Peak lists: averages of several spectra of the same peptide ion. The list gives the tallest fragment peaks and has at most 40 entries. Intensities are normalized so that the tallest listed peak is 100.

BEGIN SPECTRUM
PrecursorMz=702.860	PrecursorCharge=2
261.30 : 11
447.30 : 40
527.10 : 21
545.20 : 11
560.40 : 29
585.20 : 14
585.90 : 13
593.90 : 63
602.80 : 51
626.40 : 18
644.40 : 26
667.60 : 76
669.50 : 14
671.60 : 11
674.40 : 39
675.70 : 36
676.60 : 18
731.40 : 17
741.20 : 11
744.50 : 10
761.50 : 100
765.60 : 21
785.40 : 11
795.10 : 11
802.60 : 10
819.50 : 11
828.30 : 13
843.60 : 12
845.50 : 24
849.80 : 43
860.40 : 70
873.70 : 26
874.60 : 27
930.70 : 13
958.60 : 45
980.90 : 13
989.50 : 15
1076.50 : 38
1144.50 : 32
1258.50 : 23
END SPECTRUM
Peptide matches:
1) SIQSEVSNLWNK, confident, 99%
Modifications: none
Elemental formula: C61H97N17O21
Matched intensity: 58%
Bonds covered: 10 of 11
Protein: Anaphase spindle elongation protein 1 (ase1, Q9HDY1)
Organism: Schizosaccharomyces pombe
Order taken from the database: S1-I2
Peak assignments: 261.30 -> y2, 447.30 -> y3, 560.40 -> y4, 674.40 -> y5, 761.50 -> y6, 860.40 -> y7, 989.50 -> y8, 1076.50 -> y9, 602.80 -> y10^2, 545.20 -> b5, 644.40 -> b6, 731.40 -> b7, 845.50 -> b8, 958.60 -> b9, 1144.50 -> b10, 1258.50 -> b11, 744.50 -> y6-NH3, 527.10 -> b5-H2O, 626.40 -> b6-H2O, 828.30 -> b8-NH3

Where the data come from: Sample: Schizosaccharomyces pombe. MS/MS fragmentation: CID. Expect fragment mass errors of up to 0.5 m/z.